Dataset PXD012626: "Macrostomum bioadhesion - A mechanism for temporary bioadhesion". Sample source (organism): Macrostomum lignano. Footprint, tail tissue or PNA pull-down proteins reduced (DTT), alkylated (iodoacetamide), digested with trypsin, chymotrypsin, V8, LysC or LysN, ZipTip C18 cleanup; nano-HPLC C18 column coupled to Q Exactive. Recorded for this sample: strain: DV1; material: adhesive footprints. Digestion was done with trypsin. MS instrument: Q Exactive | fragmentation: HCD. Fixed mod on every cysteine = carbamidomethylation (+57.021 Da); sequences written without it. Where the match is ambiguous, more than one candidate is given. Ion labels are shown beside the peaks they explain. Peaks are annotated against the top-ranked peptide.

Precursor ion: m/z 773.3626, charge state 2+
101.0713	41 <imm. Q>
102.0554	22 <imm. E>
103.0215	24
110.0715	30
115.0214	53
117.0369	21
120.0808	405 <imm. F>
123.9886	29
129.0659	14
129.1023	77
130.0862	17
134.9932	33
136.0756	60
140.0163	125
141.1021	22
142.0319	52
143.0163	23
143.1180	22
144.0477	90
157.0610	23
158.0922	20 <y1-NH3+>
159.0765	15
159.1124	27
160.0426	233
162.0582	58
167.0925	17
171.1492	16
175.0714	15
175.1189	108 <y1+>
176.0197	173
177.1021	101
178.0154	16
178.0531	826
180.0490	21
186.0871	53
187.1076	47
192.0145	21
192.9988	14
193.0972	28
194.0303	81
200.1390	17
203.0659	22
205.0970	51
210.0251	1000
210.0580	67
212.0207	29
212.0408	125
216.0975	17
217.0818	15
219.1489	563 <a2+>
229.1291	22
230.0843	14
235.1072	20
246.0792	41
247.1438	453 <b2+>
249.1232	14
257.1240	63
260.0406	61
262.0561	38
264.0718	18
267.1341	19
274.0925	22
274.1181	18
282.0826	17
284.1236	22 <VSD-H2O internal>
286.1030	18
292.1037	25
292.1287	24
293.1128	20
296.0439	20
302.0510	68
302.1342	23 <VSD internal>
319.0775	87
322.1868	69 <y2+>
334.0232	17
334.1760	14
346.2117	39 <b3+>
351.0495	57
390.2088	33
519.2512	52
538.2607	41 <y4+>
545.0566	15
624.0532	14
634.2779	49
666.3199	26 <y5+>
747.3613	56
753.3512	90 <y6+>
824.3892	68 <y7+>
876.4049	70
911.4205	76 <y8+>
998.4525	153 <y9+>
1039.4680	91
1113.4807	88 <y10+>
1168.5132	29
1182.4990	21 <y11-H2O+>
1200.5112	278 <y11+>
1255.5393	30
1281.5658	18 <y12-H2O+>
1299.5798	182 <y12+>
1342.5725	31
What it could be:
- FVVSDSSASQSEFR - 99%
Matched intensity: 36%
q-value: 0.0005
Neutral mass: 1544.711 Da
Order not shown by the fragments: F1-V2, S11-E12
Another precursor seems to contribute: GFSSEYEIDEGASR, charge 2, m/z 773.84; its peaks: b2+ 205.10, b3+ 292.13, y4+ 390.21, y5+ 519.25, y6+ 634.28, y7+ 747.36, y8+ 876.40, y9+ 1039.47, y10+ 1168.51, y11+ 1255.54, y12+ 1342.57